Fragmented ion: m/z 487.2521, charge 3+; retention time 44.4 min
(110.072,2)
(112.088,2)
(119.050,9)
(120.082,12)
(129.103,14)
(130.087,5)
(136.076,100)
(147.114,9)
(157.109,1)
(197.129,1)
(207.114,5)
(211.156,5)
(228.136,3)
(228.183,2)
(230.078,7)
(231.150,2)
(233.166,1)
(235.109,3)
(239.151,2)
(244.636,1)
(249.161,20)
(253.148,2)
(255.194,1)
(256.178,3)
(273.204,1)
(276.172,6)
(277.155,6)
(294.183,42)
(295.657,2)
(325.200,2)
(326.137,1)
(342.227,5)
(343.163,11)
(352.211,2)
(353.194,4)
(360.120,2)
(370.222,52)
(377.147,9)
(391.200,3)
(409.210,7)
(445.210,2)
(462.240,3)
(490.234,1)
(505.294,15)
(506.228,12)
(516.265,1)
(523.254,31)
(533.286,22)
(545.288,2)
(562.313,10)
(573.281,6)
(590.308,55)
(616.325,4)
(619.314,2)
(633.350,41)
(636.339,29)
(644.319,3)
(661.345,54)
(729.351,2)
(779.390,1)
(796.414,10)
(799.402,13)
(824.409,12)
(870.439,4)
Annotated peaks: 147.114 y(1) +K; 294.183 y(2) +F; 409.210 y(3) +D; 523.254 y(4) +N; 636.339 y(5) +I; 799.402 y(6) +Y; 870.439 y(7) +A; 256.178 b(2) +RV; 370.222 b(3) +N; 533.286 b(4) +Y; 590.308 b(5) +G; 295.657 b(5)^2+; 661.345 b(6) +A; 824.409 b(7) +Y; 129.103 y(1)-H2O; 130.087 y(1)-NH3; 276.172 y(2)-H2O; 277.155 y(2)-NH3; 391.200 y(3)-H2O; 506.228 y(4)-NH3; 619.314 y(5)-NH3; 239.151 b(2)-NH3; 352.211 b(3)-H2O; 353.194 b(3)-NH3; 573.281 b(5)-NH3; 644.319 b(6)-NH3; 228.183 a(2); 342.227 a(3); 505.294 a(4); 562.313 a(5); 633.350 a(6); 796.414 a(7); 207.114 AY-CO internal; 228.136 IN internal; 230.078 ND internal; 235.109 AY internal; 343.163 IND internal; 377.147 NDF internal; 462.240 AYIN internal; 490.234 INDF internal; 112.088 imm R-NH3; 120.082 imm F; 136.076 imm Y
Best candidate: RVNYGAYINDFK
Match probability: 99%
Mods: none
Chemical formula: C67H98N18O19
Theoretical neutral mass: 1458.7256 Da
Precursor error: +6.1 ppm
Bond coverage: 10 of 11

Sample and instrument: Sampled organism(s): Homo sapiens. Fragmented by HCD.